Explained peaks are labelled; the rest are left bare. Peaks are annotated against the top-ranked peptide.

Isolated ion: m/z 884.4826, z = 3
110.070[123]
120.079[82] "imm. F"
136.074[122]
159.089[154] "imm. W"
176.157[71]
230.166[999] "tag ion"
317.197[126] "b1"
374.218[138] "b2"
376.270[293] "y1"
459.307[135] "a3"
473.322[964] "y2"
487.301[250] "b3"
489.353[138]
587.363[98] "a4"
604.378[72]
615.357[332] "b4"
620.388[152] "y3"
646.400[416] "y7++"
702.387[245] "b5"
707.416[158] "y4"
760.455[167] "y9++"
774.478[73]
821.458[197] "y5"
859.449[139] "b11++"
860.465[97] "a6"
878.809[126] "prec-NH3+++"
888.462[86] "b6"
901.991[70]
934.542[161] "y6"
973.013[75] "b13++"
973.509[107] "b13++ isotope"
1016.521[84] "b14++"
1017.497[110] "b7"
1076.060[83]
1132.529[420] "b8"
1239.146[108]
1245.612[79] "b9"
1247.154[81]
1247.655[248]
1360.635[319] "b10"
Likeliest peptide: (+229.16)-SGLQSWEDIDK(+229.16)LNSFPK(+229.16) (99%)
Mods: a TMT 6/10/11-plex tag on the N-terminus, a TMT 6/10/11-plex tag on K11 and a TMT 6/10/11-plex tag on K17; Chemical formula: C112[13C]12H194N25[15N]3O35; Precursor error: -11.9 ppm; Bond coverage: 16 of 16; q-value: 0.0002; Protein match: Tubulin-specific chaperone cofactor E-like protein (Tbcel, Q8C5W3); Location: 237-253; Observed mass: 2650.426 Da; Stretches of unproven order: none

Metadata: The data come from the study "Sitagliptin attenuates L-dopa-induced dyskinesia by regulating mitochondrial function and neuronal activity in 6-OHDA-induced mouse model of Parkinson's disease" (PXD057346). Material from Mus musculus was analysed. The sample: run type: fraction series; material: striatum; mixed conditions: vehicle + L-dopa and sitagliptin + L-dopa; fraction: fraction 09. Digestion of the proteins employed trypsin. Measured on Orbitrap Exploris 240 (HCD).